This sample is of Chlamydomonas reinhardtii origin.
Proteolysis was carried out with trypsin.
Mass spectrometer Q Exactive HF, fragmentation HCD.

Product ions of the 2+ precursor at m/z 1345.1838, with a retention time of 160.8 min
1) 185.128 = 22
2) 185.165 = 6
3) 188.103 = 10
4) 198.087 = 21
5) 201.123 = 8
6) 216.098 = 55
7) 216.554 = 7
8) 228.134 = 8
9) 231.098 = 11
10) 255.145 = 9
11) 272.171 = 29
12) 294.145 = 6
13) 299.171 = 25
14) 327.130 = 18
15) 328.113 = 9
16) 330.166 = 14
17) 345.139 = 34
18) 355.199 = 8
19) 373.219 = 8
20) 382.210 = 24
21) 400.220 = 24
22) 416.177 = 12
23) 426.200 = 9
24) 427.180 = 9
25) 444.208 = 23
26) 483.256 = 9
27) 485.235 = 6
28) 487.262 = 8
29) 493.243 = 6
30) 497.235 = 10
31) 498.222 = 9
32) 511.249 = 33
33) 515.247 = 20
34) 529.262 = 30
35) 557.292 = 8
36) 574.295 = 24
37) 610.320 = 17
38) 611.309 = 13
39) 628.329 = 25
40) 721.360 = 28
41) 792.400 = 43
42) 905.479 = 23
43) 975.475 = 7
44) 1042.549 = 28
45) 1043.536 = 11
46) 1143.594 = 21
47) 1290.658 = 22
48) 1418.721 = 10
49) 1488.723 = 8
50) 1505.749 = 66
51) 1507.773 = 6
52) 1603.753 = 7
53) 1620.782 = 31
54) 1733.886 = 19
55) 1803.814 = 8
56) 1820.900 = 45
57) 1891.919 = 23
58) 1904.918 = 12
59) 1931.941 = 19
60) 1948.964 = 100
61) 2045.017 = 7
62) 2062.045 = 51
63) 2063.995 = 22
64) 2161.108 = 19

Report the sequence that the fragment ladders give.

Precursor m/z 1345.1838 at 2+ works out to 2688.353 Da neutral mass.

The y ions, taken from the C-terminus, build up from water plus a proton (19.018):
y2 272.171: +253.153 = a gap (could be P + R, in either order)
y3 373.219: +101.048 = T
y4 487.262: +114.043 = N
y5 574.295: +87.033 = S
y6 721.360: +147.065 = F
y7 792.400: +71.040 = A
y8 905.479: +113.079 = L/I
y9 1042.549: +137.070 = H
y10 1143.594: +101.045 = T
y11 1290.658: +147.064 = F
y12 1418.721: +128.063 = Q
y13 1505.749: +87.028 = S
y14 1620.782: +115.033 = D
y16 1820.900: +200.118 = a gap (could be L/I + S, or T + V, in either order)
y17 1891.919: +71.019 = A
y ion 2161.108: +269.189 = a gap (could be L/I + R, in either order)
Interval from the last y ion to the full peptide (MH+): 528.25 = an unread stretch

The b ladder begins at 1.007 (a proton) and is read from the N-terminus:
b2 185.128: +184.121 = a gap (could be A + L/I, in either order)
b3 299.171: +114.043 = N
b4 400.220: +101.049 = T
b5 529.262: +129.042 = E
b6 628.329: +99.067 = V

The complement of y 1891.919 lies 170.12 from b 628.329: a gap (could be A + V, or G + L/I, in either order)

That gives <gap 184.121>NTEV<gap 170.12>A<gap 200.118>DSQFTHLAFSNT<gap 253.153>; these steps do not settle the rest. I and L are not distinguished.

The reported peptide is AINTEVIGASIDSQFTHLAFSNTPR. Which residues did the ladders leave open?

AI weighs 184.121, for the gap of 184.121.
IG weighs 170.106, for the gap of 170.12.
SI weighs 200.116, for the gap of 200.118.
PR weighs 253.154, for the gap of 253.153.
The whole peptide comes to 2688.351 Da, against 2688.353 measured.

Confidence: 99%
Identified fragments: [(185.128, "b2+"), (188.103, "int. NT-CO"), (198.087, "int. NT-H2O"), (201.123, "int. SI"), (216.098, "int. NT"), (228.134, "int. IN"), (231.098, "int. TE"), (255.145, "y2-NH3+"), (272.171, "y2+"), (299.171, "b3+"), (327.130, "int. NTE-H2O"), (330.166, "int. TEV"), (345.139, "int. NTE"), (373.219, "y3+"), (382.210, "b4-H2O+"), (400.220, "b4+"), (444.208, "int. NTEV"), (487.262, "y4+"), (511.249, "b5-H2O+"), (529.262, "b5+"), (574.295, "y5+"), (610.320, "b6-H2O+"), (611.309, "b6-NH3+"), (628.329, "b6+"), (721.360, "y6+"), (792.400, "y7+"), (905.479, "y8+"), (1042.549, "y9+"), (1143.594, "y10+"), (1290.658, "y11+"), (1418.721, "y12+"), (1488.723, "y13-NH3+"), (1505.749, "y13+"), (1603.753, "y14-NH3+"), (1620.782, "y14+"), (1733.886, "y15+"), (1820.900, "y16+"), (1891.919, "y17+"), (1931.941, "y18-NH3+"), (1948.964, "y18+"), (2045.017, "y19-NH3+"), (2062.045, "y19+"), (2161.108, "y20+")]